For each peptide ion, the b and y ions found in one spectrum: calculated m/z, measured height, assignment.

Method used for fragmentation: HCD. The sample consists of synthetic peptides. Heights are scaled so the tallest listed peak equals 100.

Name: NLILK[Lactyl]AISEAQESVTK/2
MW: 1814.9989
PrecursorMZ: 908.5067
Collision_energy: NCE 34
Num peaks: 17
147.113 21 y1
228.134 98 b2
248.160 19 y2
341.218 100 b3
347.229 10 y3
434.261 23 y4
563.304 16 y5
654.419 7 b5
691.362 14 y6
725.456 12 b6
762.399 24 y7
891.442 27 y8
978.474 61 y9
1091.558 27 y10
1162.595 61 y11
1362.711 29 y12
1475.795 28 y13

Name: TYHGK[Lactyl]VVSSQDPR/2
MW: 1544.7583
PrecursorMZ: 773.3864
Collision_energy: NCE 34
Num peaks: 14
175.119 14 y1
272.172 100 y2
402.177 11 b3
459.199 4 b4
641.331 8 y11²⁺
659.315 11 b5
689.321 5 y6
758.383 13 b6
788.390 6 y7
857.452 5 b7
887.458 7 y8
1087.574 5 y9
1144.596 19 y10
1274.601 13 b11

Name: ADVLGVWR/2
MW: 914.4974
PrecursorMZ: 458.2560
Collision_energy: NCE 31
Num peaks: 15
175.119 22 y1
187.071 18 b2
259.148 2 y4²⁺
286.140 30 b3
315.690 2 y5²⁺
361.198 10 y2
365.224 2 y6²⁺
399.224 3 b4
456.245 4 b5
460.267 6 y3
517.288 100 y4
630.372 49 y5
729.441 15 y6
741.393 1 b7
844.468 4 y7

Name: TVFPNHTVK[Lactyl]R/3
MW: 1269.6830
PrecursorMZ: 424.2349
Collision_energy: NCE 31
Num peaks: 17
175.119 84 y1
201.123 33 b2
356.709 18 y5²⁺
375.235 12 y2
413.730 15 y6²⁺
445.245 6 b4
462.257 72 y7²⁺
474.303 14 y3
535.791 100 y8²⁺
559.287 1 b5
575.351 35 y4
585.325 1 y9²⁺
696.346 1 b6
712.410 20 y5
826.453 17 y6
896.462 1 b8
923.506 9 y7

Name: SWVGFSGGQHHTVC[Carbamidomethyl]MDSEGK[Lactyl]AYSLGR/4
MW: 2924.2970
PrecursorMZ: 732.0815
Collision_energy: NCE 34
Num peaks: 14
175.119 33 y1
232.140 11 y2
274.119 62 b2
345.224 17 y3
373.187 10 b3
432.257 60 y4
595.320 85 y5
666.357 100 y6
866.473 14 y7
923.495 28 y8
1030.423 5 b19²⁺
1052.537 5 y9
1139.569 6 y10
1380.644 5 b13

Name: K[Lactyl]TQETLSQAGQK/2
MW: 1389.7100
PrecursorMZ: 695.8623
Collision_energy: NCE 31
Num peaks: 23
147.113 35 y1
275.171 4 y2
302.171 100 b2
332.193 27 y3
366.206 3 y7²⁺
387.206 3 b6²⁺
403.230 35 y4
430.230 29 b3
531.289 19 y5
545.280 12 y10²⁺
559.272 21 b4
618.321 65 y6
731.405 38 y7
773.404 2 b6
832.452 77 y8
860.436 1 b7
961.495 65 y9
988.495 4 b8
1059.532 8 b9
1089.553 52 y10
1116.553 4 b10
1190.601 35 y11
1244.612 3 b11

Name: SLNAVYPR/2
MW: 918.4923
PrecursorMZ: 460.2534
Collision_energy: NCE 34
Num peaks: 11
175.119 16 y1
201.123 21 b2
272.172 21 y2
315.166 12 b3
386.203 6 b4
435.235 43 y3
485.272 1 b5
534.303 43 y4
605.341 40 y5
719.383 100 y6
832.468 1 y7

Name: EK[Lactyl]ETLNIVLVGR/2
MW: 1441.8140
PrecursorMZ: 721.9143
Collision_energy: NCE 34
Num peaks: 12
175.119 100 y1
232.140 50 y2
330.166 27 b2
331.209 24 y3
444.293 51 y4
459.209 11 b3
543.361 54 y5
656.445 20 y6
770.488 84 y7
883.572 47 y8
984.620 61 y9
1113.663 100 y10

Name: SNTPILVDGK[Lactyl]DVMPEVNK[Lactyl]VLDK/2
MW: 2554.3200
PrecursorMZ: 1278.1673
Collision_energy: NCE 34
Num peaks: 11
147.113 13 y1
202.082 39 b2
303.130 33 b3
375.224 30 y3
474.292 20 y4
513.267 20 b5
674.408 22 y5
788.451 23 y6
1113.615 100 y9
1234.651 34 y21²⁺
1244.656 39 y10